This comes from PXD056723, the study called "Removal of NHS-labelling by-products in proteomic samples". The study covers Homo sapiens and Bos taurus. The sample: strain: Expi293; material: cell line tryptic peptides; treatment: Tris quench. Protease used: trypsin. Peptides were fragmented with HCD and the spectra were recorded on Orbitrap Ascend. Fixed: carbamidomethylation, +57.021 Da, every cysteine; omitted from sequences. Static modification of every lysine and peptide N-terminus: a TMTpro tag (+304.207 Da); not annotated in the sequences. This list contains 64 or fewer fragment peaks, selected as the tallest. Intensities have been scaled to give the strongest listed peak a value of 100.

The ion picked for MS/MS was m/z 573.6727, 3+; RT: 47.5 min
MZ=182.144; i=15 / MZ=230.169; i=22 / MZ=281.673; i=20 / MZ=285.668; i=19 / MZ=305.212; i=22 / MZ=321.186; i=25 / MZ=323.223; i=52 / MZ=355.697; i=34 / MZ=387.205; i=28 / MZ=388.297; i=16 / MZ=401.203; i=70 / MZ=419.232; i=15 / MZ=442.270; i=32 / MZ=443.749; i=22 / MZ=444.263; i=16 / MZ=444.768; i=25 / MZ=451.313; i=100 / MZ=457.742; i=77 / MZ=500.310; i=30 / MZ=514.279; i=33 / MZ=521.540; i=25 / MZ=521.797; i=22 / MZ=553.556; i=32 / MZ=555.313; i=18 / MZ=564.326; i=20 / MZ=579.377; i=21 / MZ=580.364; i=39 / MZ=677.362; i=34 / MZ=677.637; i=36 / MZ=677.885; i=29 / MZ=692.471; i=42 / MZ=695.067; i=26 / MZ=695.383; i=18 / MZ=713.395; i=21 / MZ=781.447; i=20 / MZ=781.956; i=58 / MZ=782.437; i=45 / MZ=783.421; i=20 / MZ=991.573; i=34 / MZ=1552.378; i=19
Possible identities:
- HQACLLLQK, probability 99%
PTMs: only the fixed ones; Molecular formula: C64[13C]14H133N17[15N]4O19S; Calculated monoisotopic mass: 1718.0158 Da; Intensity explained: 36%; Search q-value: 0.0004; Protein: Myb-binding protein 1A (MYBBP1A, Q9BQG0); Location: 1028-1036; Measured neutral mass: 1717.996 Da; Residues whose order the peaks leave open: none
Peak labels: 281.673 y2-NH3++ | 285.668 b2++ | 305.212 cleaved tag | 321.186 b3++ | 387.205 int CLL | 401.203 b4++ | 442.270 b1 | 451.313 y1 | 457.742 b5++ | 514.279 b6++ | 579.377 y2